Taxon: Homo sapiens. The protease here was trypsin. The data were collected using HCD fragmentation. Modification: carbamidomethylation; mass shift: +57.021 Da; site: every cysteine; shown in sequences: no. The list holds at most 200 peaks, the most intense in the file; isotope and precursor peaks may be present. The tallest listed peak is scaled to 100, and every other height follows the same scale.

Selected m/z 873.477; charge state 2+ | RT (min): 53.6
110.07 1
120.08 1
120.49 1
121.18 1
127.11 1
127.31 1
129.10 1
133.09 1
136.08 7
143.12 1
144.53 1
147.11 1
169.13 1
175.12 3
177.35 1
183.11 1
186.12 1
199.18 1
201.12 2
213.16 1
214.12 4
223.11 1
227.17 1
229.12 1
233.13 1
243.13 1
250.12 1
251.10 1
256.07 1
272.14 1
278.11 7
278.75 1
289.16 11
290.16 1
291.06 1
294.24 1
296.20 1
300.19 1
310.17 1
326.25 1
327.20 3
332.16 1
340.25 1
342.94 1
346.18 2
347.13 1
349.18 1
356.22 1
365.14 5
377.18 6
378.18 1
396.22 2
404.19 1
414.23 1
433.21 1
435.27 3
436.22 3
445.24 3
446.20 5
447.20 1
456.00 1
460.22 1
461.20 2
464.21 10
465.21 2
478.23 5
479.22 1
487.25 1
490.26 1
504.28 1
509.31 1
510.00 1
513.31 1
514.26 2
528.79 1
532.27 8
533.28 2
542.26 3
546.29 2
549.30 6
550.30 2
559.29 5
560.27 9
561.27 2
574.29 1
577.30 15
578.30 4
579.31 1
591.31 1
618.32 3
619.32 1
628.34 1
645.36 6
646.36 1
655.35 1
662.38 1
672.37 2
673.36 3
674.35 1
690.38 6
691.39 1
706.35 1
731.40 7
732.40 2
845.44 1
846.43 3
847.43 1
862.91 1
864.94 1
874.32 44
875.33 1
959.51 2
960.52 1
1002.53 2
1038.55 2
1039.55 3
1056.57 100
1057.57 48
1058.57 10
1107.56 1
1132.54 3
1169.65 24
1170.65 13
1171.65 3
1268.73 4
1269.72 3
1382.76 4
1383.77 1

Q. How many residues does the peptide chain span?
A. The peptide has 15 residues.

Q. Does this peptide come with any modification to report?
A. Yes, the peptide is modified: deamidation on N9.

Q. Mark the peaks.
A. y1 175.12, y2 289.16, y3 404.19, y5 618.32, y6 731.40, y7 846.43, y8 959.51, y9 1056.57, y9++ 528.79, y10 1169.65, y11 1268.73, y12 1382.76, b2 201.12, b4 478.23, b5 577.30, b6 690.38, y2-NH3 272.14, y9-H2O 1038.55, y9-NH3 1039.55, b2-H2O 183.11, b3-H2O 346.18, b4-H2O 460.22, b4-NH3 461.20, b5-H2O 559.29, b5-NH3 560.27, b6-H2O 672.37, b6-NH3 673.36, a5 549.30, a6 662.38, internal-NV-CO 186.12, internal-VI 213.16, internal-NV 214.12, internal-SY-CO 223.11, internal-LN[Deamidated] 229.12, internal-YN-CO 250.12, internal-SY 251.10, internal-YN 278.11, internal-NVI 327.20, internal-SYN-H2O 347.13, internal-SYN 365.14, internal-YNV 377.18, internal-SYNV 464.21, internal-YNVI 490.26, Imm-Y 136.08, y2 13C 290.16, internal-YNV 13C 378.18, internal-SYNV 13C 465.21, a5 13C 550.30, b5-NH3 13C 561.27, b5 13C 578.30, b5 13C2 579.31, y5 13C 619.32, b6 13C 691.39, y6 13C 732.40, y7 13C 847.43, y8 13C 960.52, y9 13C 1057.57, y9 13C2 1058.57, y10 13C 1170.65, y10 13C2 1171.65, y11 13C 1269.72, y12 13C 1383.77

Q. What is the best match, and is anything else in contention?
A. LSYNVIPLN[Deamidated]LTLDNR
Confidence: 99%
Not ruled out: nothing close

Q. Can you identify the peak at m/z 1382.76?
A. The ion observed at m/z 1382.76 is y12. It represents the last 12 residues (NVIPLNLTLDNR), charge 1+.

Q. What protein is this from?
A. Gamma-aminobutyric acid receptor subunit beta-2 (GABRB2, P47870), residues 96 to 110.

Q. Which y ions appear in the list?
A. y1, y2, y3, y5, y6, y7, y8, y9, y10, y11 and y12.